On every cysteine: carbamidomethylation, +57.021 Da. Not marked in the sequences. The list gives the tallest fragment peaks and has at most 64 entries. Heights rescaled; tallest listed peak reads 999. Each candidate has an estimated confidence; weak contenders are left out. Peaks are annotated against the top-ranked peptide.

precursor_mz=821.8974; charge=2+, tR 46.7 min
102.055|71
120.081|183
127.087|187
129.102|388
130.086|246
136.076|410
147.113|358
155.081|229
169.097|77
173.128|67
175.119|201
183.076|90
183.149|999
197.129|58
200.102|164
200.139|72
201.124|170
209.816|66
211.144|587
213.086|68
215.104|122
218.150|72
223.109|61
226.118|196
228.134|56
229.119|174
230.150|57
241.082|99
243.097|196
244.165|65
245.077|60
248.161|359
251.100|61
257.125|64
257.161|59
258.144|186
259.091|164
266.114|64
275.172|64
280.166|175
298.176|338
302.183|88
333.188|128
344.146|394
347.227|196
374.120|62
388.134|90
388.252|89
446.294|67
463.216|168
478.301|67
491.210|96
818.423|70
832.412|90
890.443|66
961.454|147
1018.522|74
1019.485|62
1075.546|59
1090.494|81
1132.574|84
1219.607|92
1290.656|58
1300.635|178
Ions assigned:
y1 +K: 147.113
y2 +T: 248.161
y3 +V: 347.227
y4 +V: 446.294
y8: 890.443
y9 +E: 1019.485
b2 +PL: 211.144
b3 +S: 298.176
y1-H2O: 129.102
y1-NH3: 130.086
y2-H2O: 230.150
b3-H2O: 280.166
a2: 183.149
int EED: 374.120
imm E: 102.055
imm Y: 136.076
Potential peptides: {"PLSYYEEDEAVVTK": "99%"}
Precursor error: +1.7 ppm; Cleavages seen: 8 of 13; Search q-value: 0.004; Species: Phaeodactylum tricornutum; Stretches of unproven order: P1-L2, E7-A10

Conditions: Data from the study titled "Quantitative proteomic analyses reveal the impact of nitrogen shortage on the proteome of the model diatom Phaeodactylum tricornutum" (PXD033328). Species: Phaeodactylum tricornutum. Sample conditions: strain: Pt1 CCMP2561; material: cells; time: 7 days. The digest was prepared with trypsin. These are HCD spectra acquired on Q Exactive HF.